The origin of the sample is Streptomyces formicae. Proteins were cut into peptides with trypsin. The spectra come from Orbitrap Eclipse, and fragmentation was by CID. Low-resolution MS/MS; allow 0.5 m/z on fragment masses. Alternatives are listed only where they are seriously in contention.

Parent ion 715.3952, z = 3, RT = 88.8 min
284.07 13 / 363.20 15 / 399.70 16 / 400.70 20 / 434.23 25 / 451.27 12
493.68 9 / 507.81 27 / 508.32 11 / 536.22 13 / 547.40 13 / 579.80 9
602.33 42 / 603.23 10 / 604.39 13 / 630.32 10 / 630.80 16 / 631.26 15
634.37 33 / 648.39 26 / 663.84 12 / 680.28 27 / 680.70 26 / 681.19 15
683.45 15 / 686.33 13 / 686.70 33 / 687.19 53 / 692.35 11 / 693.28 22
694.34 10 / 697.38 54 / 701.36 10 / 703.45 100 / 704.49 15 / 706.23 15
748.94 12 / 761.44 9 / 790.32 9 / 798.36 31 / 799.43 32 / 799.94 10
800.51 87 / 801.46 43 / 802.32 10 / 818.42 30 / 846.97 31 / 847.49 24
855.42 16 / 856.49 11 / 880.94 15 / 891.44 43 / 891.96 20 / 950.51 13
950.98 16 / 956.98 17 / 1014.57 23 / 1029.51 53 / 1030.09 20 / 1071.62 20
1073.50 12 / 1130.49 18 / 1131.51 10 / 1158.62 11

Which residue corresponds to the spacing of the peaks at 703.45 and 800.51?
The step is 97.06; proline (P) has residue mass 97.05 and matches it.

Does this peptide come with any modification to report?
Yes, the peptide has a TMTpro tag on the N-terminus.

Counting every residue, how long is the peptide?
Residue count: 19.

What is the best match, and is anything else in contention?
(+304.21)-VEGLPGESGPVGLTLAMGR (0.99)

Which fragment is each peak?
703.45,b4
800.51,b5
891.44,b16++
801.46,b5 M+1
799.43,b14++
846.97,b15-H2O++
818.42,y8
507.81,y10++
648.39,y6
434.23,y4
1014.57,y10
1071.62,y11
956.98,b17++
363.20,y3
683.45,b12-H2O++
704.49,b4 M+1
547.40,y5
1073.50,b8
663.84,b11++ or y14-H2O++
748.94,b13++
692.35,b12++
1158.62,y12
630.32,y6-H2O
761.44,y7
579.80,y12++

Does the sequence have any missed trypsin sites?
It has none.

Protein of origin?
Uncharacterized protein (KY5_1702, A0A291Q4L7), residues 10 to 28.

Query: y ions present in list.
y3, y4, y5, y6, y7, y8, y10, y11 and y12.